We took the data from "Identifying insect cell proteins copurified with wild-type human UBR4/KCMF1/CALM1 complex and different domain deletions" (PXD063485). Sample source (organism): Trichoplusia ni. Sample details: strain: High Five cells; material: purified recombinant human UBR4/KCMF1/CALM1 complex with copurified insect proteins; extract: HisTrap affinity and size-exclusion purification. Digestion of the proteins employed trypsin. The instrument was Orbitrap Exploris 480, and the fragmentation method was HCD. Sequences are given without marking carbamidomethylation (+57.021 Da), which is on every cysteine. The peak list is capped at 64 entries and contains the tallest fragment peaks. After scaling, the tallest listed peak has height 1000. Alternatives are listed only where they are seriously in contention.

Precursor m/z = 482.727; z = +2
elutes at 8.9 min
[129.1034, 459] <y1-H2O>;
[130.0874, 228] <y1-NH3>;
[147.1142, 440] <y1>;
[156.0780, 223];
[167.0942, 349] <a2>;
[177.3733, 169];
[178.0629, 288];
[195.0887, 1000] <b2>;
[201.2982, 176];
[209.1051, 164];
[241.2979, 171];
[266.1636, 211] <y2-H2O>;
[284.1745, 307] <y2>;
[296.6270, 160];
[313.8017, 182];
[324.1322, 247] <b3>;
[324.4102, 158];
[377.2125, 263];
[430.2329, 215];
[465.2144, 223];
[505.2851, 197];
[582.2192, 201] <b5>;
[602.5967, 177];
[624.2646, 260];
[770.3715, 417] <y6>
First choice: GHEEEVHK (99%)
Mods: none | Elemental formula: C40H61N13O15 | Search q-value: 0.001 | Protein match: Uncharacterized protein LOC113505338 (LOC113505338, A0A7E5WSI6) | Protein positions: 284-291